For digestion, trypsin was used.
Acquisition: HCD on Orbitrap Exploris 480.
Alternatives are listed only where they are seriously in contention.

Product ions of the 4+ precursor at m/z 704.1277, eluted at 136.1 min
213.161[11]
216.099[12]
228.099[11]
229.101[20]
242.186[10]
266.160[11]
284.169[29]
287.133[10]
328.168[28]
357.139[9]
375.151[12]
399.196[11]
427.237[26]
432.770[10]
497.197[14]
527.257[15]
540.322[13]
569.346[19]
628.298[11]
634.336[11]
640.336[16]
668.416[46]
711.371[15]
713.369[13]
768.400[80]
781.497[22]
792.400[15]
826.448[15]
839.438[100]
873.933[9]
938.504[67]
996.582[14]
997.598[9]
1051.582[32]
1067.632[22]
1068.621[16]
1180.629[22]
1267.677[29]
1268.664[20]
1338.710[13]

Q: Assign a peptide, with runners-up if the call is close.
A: KLPMVVLTNAYSASASEIVAGALQDHK (high)

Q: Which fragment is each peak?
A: y2 284.17, y3 399.20, y4 527.26, y5 640.34, y6 711.37, y7 768.40, y8 839.44, y9 938.50, y10 1051.58, y11 1180.63, y12 1267.68, y12^2 634.34, y13 1338.71, y14^2 713.37, y16^2 792.40, y17^2 873.93, b2 242.19, b5 569.35, b6 668.42, b7 781.50, b9 996.58, b10 1067.63, y2-18 266.16, b8-18^2 432.77, int. VL 213.16, int. TN 216.10, int. PM 229.10, int. TNA 287.13, int. PMV 328.17, int. SASE 375.15, int. PMVV 427.24, int. PMVVL 540.32

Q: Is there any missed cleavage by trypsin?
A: 1, located after K1.

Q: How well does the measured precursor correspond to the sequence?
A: The m/z calculates to 704.1271, so the error is +0.8 ppm.

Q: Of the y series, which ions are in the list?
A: y2, y3, y4, y5, y6, y7, y8, y9, y10, y11, y12, y13, y14, y16 and y17.

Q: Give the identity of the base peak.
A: m/z 839.438 is assigned as y8, that is, the last 8 residues (AGALQDHK), charge 1+.